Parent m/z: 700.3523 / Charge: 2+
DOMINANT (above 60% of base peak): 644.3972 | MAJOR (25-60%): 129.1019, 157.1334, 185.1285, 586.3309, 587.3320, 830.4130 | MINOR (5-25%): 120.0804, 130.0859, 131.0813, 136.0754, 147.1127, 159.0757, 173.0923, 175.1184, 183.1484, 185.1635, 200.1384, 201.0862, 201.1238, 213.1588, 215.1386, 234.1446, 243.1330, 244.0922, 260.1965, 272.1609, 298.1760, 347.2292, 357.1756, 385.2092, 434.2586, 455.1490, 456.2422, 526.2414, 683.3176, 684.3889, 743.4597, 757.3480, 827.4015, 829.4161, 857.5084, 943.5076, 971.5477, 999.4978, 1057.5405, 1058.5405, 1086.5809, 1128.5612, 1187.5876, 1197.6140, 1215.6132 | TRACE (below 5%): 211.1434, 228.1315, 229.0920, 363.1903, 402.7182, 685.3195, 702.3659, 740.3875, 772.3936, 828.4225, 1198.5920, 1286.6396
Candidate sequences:
1. SALETASTLYESK: confident
Mods: none | Formula: C60H98N14O24 | Calculated mass: 1398.6878 Da | Error: +1.6 ppm | Explained intensity: 19% | Bond coverage: 9 of 12 | Measured neutral mass: 1398.690 Da
Assignments: 129.1019 is y1-18 | 130.0859 is y1-17 | 131.0813 is a2 | 136.0754 is Imm-Y | 147.1127 is y1 | 159.0757 is b2 | 234.1446 is y2 | 272.1609 is b3 | 363.1903 is y3 | 526.2414 is y4 | 740.3875 is y6 | 827.4015 is y7 | 999.4978 is y9 | 1128.5612 is y10
Looks chimeric with: LAEDNNVPLSSIK, 2+, precursor 700.38. Ions: 185.1285 is b2 | 260.1965 is y2 | 347.2292 is y3 | 434.2586 is y4 | 644.3972 is y6 | 857.5084 is y8 | 971.5477 is y9 | 1086.5809 is y10 | 1215.6132 is y11

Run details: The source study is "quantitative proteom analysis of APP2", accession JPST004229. Sample origin: Arabidopsis thaliana. The study examines how Rubisco large subunit (RbcL) in Arabidopsis is processed at its N-terminus by chloroplast aminopeptidases (MetAP1C, AMPP2) and the acetyltransferase GNAT7. It asks how disrupting this pathway affects Rubisco assembly, stimulation and stability. This dataset is a quantitative proteome analysis related to AMPP2. The proteins had been digested by trypsin. The instrument in this experiment was Orbitrap Exploris 480; ions were fragmented by HCD.